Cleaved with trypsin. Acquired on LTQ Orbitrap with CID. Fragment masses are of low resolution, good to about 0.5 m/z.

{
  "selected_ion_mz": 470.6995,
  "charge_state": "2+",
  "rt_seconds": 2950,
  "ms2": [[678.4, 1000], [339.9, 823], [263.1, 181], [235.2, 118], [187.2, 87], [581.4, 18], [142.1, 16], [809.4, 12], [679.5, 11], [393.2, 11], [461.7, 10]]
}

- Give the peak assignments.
  - 235.2: a2
- 263.1: b2
- 339.9: y6++
- 393.2: y3
- 678.4: y6
- 679.5: y6 13C
- 809.4: y7

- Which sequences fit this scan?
  MMPGMMSR [0.99]

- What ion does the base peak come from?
  The ion y6 accounts for m/z 678.4: the last 6 residues (PGMMSR), charge 1+.